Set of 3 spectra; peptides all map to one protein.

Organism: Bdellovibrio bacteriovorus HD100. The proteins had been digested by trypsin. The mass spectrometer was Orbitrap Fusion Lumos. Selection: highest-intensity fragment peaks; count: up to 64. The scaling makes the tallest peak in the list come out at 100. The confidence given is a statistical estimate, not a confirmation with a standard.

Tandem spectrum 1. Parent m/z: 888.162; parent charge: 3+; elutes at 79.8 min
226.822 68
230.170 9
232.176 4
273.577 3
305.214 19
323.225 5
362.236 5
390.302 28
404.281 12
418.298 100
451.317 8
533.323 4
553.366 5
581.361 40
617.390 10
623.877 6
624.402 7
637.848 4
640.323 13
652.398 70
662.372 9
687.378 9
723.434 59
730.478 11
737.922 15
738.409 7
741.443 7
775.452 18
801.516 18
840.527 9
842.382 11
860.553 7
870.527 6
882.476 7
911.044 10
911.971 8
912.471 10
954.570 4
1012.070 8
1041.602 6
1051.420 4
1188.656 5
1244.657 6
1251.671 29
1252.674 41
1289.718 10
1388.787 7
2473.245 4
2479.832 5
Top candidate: (tmtpro)-GYDSDK(tmtpro)VTFSNPAITALVR (confidence 99%)
Matched peaks: 840.53 -> y8, 954.57 -> y9, 1041.60 -> y10, 1188.66 -> y11, 1289.72 -> y12, 1388.79 -> y13, 911.04 -> y14^2+, 1012.07 -> y16^2+, 362.24 -> b1, 640.32 -> b3, 842.38 -> b5, 637.85 -> b6^2+, 687.38 -> b7^2+, 911.97 -> b11^2+, 882.48 -> p-17^3+, 305.21 -> tag ion, 912.47 -> b11^2+ M+1

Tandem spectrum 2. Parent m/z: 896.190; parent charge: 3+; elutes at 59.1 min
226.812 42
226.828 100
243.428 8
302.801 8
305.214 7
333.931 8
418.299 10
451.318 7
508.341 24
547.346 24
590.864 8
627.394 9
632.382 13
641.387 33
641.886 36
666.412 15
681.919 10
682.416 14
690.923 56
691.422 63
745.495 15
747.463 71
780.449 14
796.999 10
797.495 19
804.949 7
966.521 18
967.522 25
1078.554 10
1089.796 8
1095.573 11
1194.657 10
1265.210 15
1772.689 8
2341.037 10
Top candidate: (tmtpro)-IK(tmtpro)GADSTVLVQGENGTGK(tmtpro) (confidence 99%)
Matched peaks: 451.32 -> y1, 508.34 -> y2, 666.41 -> y4, 780.45 -> y5, 966.52 -> y7, 418.30 -> b1, 547.35 -> b5^2+, 590.86 -> b6^2+, 641.39 -> b7^2+, 690.92 -> b8^2+, 747.46 -> b9^2+, 797.00 -> b10^2+, 632.38 -> b7-18^2+, 681.92 -> b8-18^2+, 305.21 -> tag ion, 641.89 -> b7^2+ M+1, 682.42 -> b8-18^2+ M+1, 691.42 -> b8^2+ M+1

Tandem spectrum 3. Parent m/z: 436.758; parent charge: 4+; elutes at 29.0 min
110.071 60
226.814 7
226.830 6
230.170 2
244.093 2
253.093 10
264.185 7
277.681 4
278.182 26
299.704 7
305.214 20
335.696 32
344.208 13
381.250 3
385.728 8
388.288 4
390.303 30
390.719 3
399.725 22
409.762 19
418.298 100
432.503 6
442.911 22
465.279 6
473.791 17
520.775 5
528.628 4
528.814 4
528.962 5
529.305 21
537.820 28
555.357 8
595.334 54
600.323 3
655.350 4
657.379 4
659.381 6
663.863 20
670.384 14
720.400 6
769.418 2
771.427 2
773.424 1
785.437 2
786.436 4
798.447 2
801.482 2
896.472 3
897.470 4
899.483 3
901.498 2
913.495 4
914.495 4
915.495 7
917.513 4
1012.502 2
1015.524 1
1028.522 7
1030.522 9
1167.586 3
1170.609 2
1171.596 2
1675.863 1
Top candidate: (tmtpro)-IHDQQGGPK(tmtpro)R (confidence 99%)
Matched peaks: 381.25 -> y4^2+, 409.76 -> y5^2+, 473.79 -> y6^2+, 537.82 -> y7^2+, 595.33 -> y8^2+, 663.86 -> y9^2+, 442.91 -> y9^3+, 418.30 -> b1, 555.36 -> b2, 278.18 -> b2^2+, 670.38 -> b3, 335.70 -> b3^2+, 798.45 -> b4, 399.73 -> b4^2+, 520.78 -> b7^2+, 801.48 -> y5-17, 465.28 -> y6-17^2+, 529.31 -> y7-17^2+, 655.35 -> y9-17^2+, 390.72 -> b4-18^2+, 390.30 -> a1, 432.50 -> p-17^4+, 244.09 -> int. DQ, 253.09 -> int. HD, 110.07 -> imm. H, 305.21 -> tag ion

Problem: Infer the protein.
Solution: Nitrogen fixation specific regulatory protein NifA (nifA, Q6MRD2).

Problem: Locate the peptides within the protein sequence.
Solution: GYDSDKVTFSNPAITALVR (56-74), IKGADSTVLVQGENGTGK (235-252), IHDQQGGPKR (407-416).

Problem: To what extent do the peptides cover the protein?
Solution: Sequence coverage: 47/535 residues, 9%.